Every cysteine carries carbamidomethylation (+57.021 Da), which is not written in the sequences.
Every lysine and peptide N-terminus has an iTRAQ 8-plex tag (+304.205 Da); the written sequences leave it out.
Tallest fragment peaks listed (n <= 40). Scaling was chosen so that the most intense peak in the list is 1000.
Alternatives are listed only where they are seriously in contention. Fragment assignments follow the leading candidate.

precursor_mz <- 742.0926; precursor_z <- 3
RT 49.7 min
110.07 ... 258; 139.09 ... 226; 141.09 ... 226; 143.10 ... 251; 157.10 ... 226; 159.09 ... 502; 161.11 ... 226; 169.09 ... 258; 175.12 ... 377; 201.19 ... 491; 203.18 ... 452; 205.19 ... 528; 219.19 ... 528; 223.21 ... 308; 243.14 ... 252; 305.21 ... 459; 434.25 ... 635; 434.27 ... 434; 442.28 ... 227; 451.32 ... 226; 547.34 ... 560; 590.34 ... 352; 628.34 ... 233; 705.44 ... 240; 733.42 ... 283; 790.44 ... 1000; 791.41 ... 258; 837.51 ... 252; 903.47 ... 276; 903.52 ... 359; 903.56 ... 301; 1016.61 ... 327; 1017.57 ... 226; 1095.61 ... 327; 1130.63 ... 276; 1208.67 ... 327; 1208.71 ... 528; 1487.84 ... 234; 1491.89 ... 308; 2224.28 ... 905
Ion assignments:
837.51 → y4
1095.61 → y6 +EE
1208.67 → y7 +I
1491.89 → y10 +GLL
434.25 → b1 +E
547.34 → b2 +L
733.42 → b3 +W
790.44 → b4 +G
903.52 → b5 +L
1016.61 → b6 +L
705.44 → a3
2224.28 → p
159.09 → W immonium
Peptide call: ELWGLLIEETEKR [secure, 99%]
Chemical formula: C87[13C]14H166N24[15N]2O29 | Cleavages seen: 8 of 12 | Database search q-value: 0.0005 | Observed mass: 2223.256 Da | Residues the ladder does not order: T10-R13

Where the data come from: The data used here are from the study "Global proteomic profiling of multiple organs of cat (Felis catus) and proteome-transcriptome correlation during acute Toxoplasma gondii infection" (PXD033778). Derived from Felis catus. Conditions of this sample: time: 7 days post-infection. Proteolysis: trypsin. Spectrometer: TripleTOF 5600.